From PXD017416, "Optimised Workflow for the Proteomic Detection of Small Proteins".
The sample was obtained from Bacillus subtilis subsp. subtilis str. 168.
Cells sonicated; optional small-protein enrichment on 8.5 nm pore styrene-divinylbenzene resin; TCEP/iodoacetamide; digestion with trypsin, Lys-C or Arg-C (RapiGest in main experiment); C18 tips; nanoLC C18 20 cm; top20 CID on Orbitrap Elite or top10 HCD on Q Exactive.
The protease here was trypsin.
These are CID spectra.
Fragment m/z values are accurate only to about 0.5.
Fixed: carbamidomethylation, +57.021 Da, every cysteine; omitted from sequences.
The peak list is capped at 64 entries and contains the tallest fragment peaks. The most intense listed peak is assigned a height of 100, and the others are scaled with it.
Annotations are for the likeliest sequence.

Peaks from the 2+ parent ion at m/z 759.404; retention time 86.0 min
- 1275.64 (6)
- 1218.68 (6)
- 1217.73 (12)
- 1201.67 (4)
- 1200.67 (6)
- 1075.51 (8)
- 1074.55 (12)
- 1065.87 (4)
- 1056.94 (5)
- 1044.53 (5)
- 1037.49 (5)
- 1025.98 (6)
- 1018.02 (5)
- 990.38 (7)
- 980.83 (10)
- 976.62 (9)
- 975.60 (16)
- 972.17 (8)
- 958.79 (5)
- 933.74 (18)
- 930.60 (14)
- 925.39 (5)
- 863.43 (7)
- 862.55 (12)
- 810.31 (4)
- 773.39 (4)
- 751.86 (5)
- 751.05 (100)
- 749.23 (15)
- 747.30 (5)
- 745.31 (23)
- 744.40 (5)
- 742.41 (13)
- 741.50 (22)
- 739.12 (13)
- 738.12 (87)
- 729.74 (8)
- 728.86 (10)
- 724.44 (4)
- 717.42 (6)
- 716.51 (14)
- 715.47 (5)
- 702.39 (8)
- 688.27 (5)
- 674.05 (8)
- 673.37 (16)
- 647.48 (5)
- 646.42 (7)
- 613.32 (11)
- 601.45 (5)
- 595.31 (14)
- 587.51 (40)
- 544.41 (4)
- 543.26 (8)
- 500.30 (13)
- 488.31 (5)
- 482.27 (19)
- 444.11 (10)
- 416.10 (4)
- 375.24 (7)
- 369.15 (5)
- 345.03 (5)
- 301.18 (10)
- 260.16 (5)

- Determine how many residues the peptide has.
  Number of residues: 13.

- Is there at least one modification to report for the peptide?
  Yep: carbamylation on the N-terminus.

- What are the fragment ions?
  301.18 y3+ | 345.03 b3+ | 375.24 y6++ | 416.10 a4+ | 444.11 b4+ | 488.31 y8++ | 543.26 b5+ | 587.51 y10++ | 673.37 y12++ | 741.50 a7+ | 749.23 y6+ | 862.55 y7+ | 863.43 y7+ isotope | 925.39 b8+ | 975.60 y8+ | 976.62 y8+ isotope | 1074.55 y9+ | 1075.51 y9+ isotope | 1200.67 b10-NH3+ | 1201.67 b10-NH3+ isotope | 1217.73 b10+ | 1218.68 b10+ isotope

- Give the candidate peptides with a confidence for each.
    (carb)-EGDVVIIRYEGPK | high, 85%